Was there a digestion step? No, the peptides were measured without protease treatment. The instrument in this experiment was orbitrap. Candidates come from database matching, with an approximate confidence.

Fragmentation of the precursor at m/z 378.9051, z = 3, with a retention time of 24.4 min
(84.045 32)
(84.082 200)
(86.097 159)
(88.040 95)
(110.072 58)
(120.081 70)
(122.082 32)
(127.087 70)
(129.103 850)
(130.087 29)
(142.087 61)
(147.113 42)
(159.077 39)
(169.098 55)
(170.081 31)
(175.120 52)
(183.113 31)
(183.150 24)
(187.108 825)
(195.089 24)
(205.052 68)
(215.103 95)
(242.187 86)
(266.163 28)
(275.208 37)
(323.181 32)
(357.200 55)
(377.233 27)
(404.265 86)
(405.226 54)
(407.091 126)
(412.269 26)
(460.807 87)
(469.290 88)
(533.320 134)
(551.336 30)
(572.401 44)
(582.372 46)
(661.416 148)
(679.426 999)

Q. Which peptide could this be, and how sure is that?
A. DVLKPLGHKK
Assignment confidence: 0.99

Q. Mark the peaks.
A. immonium K-NH3 84.082 | immonium L/I 86.097 | a1 88.040 | immonium H 110.072 | y1-H2O 129.103 | y1-NH3 130.087 | y1 147.113 | a2 187.108 | int GH 195.089 | b2 215.103 | int LK 242.187 | int HK 266.163 | y2 275.208 | int GHK 323.181 | y7(2+) 404.265 | int PLGH 405.226 | y3 412.269 | y8(2+) 460.807 | y4 469.290 | int PLGHK 533.320 | y5 582.372 | y6 679.426

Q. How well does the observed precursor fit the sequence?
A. The deviation from the calculated m/z of 378.9046 is +1.2 ppm.

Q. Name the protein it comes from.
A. Developmentally-regulated GTP-binding protein 1 (DRG1, Q9Y295), residues 150 to 159.

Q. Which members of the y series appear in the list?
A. y1, y2, y3, y4, y5, y6, y7 and y8.

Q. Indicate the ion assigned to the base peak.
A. The m/z 679.426 peak is y6, meaning the last 6 residues (PLGHKK), charge 1+.